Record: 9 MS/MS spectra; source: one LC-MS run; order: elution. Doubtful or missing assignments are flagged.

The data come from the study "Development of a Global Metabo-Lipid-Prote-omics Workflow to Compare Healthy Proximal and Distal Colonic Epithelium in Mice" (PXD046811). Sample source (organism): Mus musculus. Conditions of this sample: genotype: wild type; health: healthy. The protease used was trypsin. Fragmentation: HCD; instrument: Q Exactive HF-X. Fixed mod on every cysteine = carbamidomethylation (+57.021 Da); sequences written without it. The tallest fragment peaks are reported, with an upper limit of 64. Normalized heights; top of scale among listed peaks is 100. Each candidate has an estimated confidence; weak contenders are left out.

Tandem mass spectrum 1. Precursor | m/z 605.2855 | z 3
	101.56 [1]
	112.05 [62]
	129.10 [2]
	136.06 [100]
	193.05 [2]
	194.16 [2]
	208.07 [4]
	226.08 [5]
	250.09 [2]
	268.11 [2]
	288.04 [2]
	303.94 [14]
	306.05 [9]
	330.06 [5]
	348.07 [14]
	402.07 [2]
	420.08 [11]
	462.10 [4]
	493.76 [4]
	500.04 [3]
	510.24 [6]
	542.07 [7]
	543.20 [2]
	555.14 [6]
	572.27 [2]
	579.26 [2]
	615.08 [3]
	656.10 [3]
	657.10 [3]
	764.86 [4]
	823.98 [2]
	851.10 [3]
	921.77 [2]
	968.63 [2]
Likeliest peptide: unassigned

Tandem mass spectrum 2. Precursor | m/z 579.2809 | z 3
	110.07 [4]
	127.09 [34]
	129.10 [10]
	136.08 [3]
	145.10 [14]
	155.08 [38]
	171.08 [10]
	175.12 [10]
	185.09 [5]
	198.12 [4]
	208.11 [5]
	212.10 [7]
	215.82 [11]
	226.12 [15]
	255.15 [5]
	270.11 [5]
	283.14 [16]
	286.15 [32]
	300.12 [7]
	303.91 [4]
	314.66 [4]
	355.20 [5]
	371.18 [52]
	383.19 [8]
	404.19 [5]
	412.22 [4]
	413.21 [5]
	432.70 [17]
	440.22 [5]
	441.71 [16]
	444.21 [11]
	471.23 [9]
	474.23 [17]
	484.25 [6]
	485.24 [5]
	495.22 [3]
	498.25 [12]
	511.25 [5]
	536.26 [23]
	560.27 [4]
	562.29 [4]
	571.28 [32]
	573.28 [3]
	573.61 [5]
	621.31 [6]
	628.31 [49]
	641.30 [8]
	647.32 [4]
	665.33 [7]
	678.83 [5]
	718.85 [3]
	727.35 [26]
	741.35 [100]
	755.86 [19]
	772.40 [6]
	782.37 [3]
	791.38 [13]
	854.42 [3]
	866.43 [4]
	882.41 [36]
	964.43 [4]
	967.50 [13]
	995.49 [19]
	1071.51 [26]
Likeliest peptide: none found

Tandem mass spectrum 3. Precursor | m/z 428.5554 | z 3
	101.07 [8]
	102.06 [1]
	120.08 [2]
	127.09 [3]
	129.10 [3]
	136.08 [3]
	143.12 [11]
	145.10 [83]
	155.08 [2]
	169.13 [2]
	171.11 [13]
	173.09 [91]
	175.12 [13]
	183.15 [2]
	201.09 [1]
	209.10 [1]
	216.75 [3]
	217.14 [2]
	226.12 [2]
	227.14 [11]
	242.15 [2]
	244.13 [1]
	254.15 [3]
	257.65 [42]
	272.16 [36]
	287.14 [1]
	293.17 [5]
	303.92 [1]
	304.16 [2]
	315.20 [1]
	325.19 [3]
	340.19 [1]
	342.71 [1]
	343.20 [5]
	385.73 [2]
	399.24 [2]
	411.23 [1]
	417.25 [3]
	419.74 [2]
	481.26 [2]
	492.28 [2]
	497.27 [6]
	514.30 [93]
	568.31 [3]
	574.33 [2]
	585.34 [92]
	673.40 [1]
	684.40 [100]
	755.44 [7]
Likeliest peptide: unassigned

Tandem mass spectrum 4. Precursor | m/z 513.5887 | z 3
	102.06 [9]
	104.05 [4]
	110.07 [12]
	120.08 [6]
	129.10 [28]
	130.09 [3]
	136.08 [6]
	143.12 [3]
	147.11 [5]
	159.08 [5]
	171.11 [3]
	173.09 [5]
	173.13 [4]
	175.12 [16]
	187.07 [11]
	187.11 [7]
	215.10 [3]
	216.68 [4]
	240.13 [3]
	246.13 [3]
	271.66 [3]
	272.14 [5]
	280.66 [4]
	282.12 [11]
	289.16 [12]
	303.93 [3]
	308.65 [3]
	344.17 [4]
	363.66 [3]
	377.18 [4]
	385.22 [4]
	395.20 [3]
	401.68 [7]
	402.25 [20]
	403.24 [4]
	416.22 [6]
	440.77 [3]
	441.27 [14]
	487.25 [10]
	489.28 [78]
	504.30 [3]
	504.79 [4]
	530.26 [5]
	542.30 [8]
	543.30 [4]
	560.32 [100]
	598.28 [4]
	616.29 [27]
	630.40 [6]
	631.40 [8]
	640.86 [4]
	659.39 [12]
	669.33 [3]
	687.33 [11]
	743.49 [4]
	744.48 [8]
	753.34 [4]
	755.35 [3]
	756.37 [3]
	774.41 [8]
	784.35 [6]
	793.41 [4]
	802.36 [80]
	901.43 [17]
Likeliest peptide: no reliable match

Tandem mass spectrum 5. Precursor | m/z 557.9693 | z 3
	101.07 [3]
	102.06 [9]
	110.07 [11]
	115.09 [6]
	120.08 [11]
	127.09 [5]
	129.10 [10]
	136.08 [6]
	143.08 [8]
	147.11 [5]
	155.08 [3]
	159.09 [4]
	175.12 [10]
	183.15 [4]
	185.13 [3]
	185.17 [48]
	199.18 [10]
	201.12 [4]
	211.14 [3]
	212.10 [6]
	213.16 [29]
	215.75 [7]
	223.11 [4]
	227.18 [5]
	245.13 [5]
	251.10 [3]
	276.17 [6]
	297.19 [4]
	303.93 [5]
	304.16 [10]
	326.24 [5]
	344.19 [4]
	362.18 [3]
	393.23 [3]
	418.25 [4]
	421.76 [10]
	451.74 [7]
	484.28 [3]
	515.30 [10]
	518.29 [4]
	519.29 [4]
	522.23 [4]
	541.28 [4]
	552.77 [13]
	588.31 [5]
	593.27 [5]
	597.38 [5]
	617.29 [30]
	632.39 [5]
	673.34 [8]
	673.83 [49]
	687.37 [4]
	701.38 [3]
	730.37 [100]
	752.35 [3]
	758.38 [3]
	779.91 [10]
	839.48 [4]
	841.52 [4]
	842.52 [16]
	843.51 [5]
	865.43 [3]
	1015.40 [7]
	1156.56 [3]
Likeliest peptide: unidentified

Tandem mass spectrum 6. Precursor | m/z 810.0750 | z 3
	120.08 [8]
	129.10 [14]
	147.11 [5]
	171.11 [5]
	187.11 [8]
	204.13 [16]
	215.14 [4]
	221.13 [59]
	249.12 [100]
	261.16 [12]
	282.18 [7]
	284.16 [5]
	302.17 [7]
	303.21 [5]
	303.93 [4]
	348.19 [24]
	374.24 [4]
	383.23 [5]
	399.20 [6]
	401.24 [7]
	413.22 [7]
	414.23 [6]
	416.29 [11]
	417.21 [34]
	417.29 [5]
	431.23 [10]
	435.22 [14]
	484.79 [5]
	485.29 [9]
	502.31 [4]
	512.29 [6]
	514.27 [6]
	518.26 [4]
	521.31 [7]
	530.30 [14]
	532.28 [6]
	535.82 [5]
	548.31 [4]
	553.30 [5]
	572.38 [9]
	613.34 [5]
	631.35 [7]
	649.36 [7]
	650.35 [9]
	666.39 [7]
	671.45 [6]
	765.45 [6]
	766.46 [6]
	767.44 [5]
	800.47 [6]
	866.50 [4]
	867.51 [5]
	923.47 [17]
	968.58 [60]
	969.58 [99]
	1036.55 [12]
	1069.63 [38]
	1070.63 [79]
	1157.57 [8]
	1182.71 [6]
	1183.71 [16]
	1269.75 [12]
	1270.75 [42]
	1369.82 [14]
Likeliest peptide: unknown

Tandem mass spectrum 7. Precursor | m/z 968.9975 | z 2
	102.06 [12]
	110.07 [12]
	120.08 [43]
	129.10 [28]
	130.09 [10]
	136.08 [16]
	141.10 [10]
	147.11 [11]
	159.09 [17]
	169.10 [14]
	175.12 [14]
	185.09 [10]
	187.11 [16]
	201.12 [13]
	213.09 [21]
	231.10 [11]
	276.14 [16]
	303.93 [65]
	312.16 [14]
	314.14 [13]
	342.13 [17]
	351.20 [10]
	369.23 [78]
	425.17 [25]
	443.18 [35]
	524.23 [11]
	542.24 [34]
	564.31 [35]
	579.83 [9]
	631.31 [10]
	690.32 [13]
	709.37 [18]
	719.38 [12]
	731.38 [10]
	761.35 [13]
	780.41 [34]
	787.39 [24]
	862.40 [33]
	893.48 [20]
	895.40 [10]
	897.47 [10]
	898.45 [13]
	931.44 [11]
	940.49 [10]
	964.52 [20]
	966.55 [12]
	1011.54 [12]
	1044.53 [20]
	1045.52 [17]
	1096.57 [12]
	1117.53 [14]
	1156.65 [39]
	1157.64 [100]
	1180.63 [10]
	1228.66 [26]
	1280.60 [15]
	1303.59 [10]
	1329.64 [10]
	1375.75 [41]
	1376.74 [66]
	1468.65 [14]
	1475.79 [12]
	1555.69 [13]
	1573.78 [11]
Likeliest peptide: no peptide assigned

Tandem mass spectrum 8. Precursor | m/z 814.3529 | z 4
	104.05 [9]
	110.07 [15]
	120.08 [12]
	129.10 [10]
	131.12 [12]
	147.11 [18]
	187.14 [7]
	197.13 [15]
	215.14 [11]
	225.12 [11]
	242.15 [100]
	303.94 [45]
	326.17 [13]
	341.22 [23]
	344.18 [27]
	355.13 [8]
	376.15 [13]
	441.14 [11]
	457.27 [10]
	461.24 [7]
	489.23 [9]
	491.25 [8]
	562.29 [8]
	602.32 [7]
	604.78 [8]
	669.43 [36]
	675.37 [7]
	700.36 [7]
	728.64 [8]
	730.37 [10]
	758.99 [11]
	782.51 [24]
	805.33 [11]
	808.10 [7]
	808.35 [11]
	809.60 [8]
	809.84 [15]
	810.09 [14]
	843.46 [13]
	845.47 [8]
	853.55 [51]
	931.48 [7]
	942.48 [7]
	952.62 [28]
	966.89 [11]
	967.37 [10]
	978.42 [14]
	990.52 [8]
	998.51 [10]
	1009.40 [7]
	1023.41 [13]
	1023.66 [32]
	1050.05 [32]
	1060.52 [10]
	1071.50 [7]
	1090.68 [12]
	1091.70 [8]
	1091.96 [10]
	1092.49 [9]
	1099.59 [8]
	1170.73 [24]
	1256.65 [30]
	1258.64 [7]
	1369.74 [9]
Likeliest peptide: no peptide assigned
Part of the spectrum fits: ITELFAVALPQLLAK, 2+, precursor 814.00. Ions: 147.11 [y1]; 215.14 [b2]; 344.18 [b3]; 457.27 [b4]; 669.43 [y6]; 675.37 [b6]; 782.51 [y7]; 853.55 [y8]; 952.62 [y9]; 1023.66 [y10]; 1170.73 [y11]

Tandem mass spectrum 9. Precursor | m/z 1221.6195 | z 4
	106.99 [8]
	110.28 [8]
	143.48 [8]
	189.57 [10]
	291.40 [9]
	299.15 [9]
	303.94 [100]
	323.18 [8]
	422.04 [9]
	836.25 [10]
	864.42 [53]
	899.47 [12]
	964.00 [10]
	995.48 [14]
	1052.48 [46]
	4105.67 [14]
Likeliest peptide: no peptide assigned